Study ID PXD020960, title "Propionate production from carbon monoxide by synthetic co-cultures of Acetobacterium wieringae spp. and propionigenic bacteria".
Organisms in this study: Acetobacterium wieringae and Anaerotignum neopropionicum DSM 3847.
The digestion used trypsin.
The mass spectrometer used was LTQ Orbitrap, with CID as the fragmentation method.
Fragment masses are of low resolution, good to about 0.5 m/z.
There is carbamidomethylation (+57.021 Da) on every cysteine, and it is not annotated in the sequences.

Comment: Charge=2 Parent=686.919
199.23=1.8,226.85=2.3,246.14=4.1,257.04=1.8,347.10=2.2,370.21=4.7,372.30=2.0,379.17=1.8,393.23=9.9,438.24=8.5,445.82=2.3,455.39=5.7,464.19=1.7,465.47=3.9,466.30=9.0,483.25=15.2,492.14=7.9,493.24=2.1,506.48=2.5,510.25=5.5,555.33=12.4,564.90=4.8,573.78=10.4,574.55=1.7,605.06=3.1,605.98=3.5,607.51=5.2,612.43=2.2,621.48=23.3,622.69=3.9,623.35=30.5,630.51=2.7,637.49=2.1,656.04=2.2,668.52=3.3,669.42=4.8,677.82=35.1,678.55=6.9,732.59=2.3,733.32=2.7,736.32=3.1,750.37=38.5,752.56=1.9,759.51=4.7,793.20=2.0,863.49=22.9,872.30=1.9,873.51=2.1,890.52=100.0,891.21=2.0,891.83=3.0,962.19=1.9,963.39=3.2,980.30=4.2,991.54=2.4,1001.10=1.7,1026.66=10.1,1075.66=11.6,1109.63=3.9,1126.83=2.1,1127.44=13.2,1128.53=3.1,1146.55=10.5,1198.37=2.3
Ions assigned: 510.25: y4 | 623.35: y5 | 890.52: y8 | 445.82: y8^2+ | 1075.66: y10 | 1146.55: y11 | 573.78: y11^2+ | 630.51: y12^2+ | 483.25: b5 | 750.37: b8 | 863.49: b9 | 991.54: b10 | 621.48: b12^2+ | 873.51: y8-17 | 466.30: b5-17 | 733.32: b8-17 | 199.23: a2 | 455.39: a5 | 677.82: parent-18^2+
Suggested sequence: LLAGQPGIIQHLL, probability 99%
Modifications: none
Calculated monoisotopic mass: 1371.8238 Da
Explained intensity: 65%
Cleavages seen: 8 of 12
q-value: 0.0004
Observed mass: 1371.823 Da
Peptide ends: one end was not made by the enzyme